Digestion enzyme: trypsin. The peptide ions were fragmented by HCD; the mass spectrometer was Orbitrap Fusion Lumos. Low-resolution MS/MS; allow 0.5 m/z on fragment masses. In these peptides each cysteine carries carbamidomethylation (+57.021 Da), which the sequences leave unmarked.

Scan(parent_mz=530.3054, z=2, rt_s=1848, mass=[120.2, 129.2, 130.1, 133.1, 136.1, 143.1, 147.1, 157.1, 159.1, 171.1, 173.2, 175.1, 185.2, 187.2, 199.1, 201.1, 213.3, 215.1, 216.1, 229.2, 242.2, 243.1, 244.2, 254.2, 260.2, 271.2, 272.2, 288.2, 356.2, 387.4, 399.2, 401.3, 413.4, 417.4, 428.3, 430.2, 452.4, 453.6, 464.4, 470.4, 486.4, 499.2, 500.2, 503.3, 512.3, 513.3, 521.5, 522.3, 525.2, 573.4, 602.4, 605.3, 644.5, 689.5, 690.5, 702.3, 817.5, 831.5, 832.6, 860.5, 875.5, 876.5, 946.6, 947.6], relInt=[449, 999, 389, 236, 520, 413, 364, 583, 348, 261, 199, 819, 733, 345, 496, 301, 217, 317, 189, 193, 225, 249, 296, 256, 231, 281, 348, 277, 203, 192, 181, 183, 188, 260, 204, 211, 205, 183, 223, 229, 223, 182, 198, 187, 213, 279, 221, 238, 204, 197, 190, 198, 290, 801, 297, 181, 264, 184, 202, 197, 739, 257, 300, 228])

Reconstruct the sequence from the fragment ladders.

Precursor m/z 530.3054, charge 2+, neutral mass 1058.596 Da.

y ions, from the C-terminus, starting at water plus a proton (19.018):
y1 147.1: +128.1 = K/Q
y2 260.2: +113.1 = L/I
y4 503.3: +243.1 = maybe D + K/Q, or E + N, or G + W, or R + S; order not shown
y5 602.4: +99.1 = V
y6 689.5: +87.1 = S
y(n) 875.5: +186.0 = maybe W, or A + D, or E + G, or S + V; order not shown
y(n) 946.6: +71.1 = A
Delta (MH+ - last y): 113.0 = L/I

Reading from the N-terminal end, the b series starts at a proton (1.007):
b2 185.2: +184.2 = maybe A + L/I, or P + S; order not shown
b3 272.2: +87.0 = S

b 272.2 plus y 689.5 differs from the neutral mass plus two protons by 98.9 = V

From these steps alone: LASVSV{243.1}L(K/Q). Leu and Ile weigh the same, so both are written L.

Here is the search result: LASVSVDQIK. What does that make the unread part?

243.1 = DQ (calculated 243.086)
Whole peptide: calculated 1058.597 Da, measured 1058.596.

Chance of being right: 99%
Explained peaks:
y1 +K: 147.1
y2 +I: 260.2
y4 +DQ: 503.3
y5 +V: 602.4
y6 +S: 689.5
y8 +SV: 875.5
y9 +A: 946.6
b2 +LA: 185.2
b3 +S: 272.2
y1-H2O: 129.2
y2-H2O: 242.2
b3-H2O: 254.2
a2: 157.1
a3: 244.2
p-H2O++: 521.5
y6 isotope: 690.5
y8 isotope: 876.5
y9 isotope: 947.6